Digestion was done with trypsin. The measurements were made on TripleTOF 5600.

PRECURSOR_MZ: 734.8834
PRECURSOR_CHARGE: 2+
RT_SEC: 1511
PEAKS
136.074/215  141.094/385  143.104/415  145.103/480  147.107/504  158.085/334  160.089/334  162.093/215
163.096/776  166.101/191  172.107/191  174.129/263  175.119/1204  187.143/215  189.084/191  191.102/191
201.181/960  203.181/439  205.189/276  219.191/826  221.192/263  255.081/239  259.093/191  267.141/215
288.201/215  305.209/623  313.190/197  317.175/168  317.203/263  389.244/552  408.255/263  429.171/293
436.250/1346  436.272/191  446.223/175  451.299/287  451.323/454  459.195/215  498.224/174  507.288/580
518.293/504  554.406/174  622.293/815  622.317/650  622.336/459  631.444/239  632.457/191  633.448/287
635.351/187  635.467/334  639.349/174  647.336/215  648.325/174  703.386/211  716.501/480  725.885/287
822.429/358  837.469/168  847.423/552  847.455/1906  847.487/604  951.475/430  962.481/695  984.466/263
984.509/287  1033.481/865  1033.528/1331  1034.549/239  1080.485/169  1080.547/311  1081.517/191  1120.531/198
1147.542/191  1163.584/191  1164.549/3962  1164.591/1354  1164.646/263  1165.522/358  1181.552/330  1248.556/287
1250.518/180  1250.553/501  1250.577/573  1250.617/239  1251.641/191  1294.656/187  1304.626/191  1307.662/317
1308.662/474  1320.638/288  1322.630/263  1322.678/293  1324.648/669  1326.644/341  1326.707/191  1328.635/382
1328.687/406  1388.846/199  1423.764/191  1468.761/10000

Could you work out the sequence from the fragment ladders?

Converting the precursor at m/z 734.8834 (2+) to neutral mass gives 1467.752 Da.

y ions: C-terminus first, starting mass water plus a proton (19.018):
y1 175.119: +156.101 = R
y2 288.201: +113.082 = L/I
y3 389.244: +101.043 = T
y4 518.293: +129.049 = E
y5 647.336: +129.043 = E
y7 847.455: +200.119 = perhaps L/I + S, or T + V (order unknown)
y8 962.481: +115.026 = D
y9 1033.528: +71.047 = A
The whole peptide (MH+) lies 435.23 above the last y ion, matching M with the terminal +304.21

b ladder, starting at 1.007 for a proton, read from the N-terminus:
b1 436.250: +435.243 = M with the terminal +304.21
b2 507.288: +71.038 = A
b3 622.317: +115.029 = D
b5 822.429: +200.112 = perhaps L/I + S, or T + V (order unknown)
b6 951.475: +129.046 = E
b8 1181.552: +230.077 = perhaps E + T (order unknown)
From the last b ion to the whole peptide (MH+, less water): 269.20 = perhaps L/I + R (order unknown)

From these steps alone: [iTRAQ8plex]-MAD[200.112]EETLR. I and L are not distinguished.

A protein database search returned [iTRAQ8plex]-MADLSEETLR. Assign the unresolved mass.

LS weighs 200.116, for the gap of 200.112.
Total: 1467.755 Da calculated, 1467.752 Da from the precursor.

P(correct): 0.99
Annotation: y1 175.119; y2 288.201; y3 389.244; a1 408.255; b1 436.250; b2 507.288; y4 518.293; b3 622.317; y5 647.336; precursor-H2O 2+ 725.885; b5 822.429; y7 847.455; b6 951.475; y8 962.481; y9 1033.528; b8 1181.552; b9 1294.656; precursor 1468.761